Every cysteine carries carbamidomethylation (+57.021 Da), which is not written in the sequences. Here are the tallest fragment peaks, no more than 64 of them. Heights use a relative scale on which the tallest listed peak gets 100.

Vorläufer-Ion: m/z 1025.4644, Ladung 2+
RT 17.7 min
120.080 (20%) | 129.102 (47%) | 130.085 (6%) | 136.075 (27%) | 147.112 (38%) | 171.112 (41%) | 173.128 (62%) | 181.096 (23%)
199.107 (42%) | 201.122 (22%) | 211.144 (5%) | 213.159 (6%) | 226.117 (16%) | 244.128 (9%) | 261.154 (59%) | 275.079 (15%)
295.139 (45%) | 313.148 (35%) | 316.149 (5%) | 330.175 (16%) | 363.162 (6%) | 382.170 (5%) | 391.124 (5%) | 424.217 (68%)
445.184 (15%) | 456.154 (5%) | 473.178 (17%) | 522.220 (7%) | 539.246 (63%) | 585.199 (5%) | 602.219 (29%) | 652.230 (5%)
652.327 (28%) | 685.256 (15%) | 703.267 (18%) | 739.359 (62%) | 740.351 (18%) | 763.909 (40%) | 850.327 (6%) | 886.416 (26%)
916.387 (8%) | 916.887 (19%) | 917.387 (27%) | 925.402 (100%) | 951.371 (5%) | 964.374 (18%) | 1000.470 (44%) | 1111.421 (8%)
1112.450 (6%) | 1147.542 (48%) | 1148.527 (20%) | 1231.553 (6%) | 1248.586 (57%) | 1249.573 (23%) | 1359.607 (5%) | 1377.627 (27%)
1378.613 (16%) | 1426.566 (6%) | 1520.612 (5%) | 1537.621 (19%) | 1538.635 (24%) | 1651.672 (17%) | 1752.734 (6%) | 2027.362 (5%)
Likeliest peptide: SLPTNCETFNFSLDYNK
Match probability: 99%
Alternative assignments: none found
Modified residues: only the fixed ones
Error: -0.3 ppm
Matched intensity: 76%
Cleavages seen: 12 of 16
Species: Dictyostelium discoideum
Residues the ladder does not order: S1-L2, T4-C6, N10-F11
Ion assignments: y15++ = 925.402, y3+ = 424.217, y4+ = 539.246, a2+ = 173.128, y6+ = 739.359, y2+ = 261.154, y10+ = 1248.586, y9+ = 1147.542, y1-H2O+ = 129.102, int(PTN-H2O) = 295.139, y8+ = 1000.470, int(PT) = 199.107, int(PT-CO) = 171.112, y1+ = 147.112, int(PTN) = 313.148, int(PTNCE) = 602.219, y5+ = 652.327, y11+ = 1377.627, y15-NH3++ M+1 = 917.387, immonium Y = 136.075, int(PT-H2O) = 181.096, b2+ = 201.122, immonium F = 120.080, y15-NH3++ = 916.887, int(PTNCET) = 703.267, int(PTNC) = 473.178, int(NC) = 275.079, y2-NH3+ = 244.128, y4-NH3+ = 522.220, y1-NH3+ = 130.085, y14+ = 1752.734, y10-NH3+ = 1231.553, int(TFN) = 363.162, int(LP) = 211.144, int(SLD) = 316.149, y11-H2O+ = 1359.607, int(CET) = 391.124

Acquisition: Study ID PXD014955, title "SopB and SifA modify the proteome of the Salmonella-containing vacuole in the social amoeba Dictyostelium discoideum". Species in the dataset: Dictyostelium discoideum and Salmonella enterica subsp. enterica serovar Typhimurium str. 14028S. Sample conditions: fraction: gel slice 3. The protease here was trypsin. The instrument in this experiment was Q Exactive; ions were fragmented by HCD.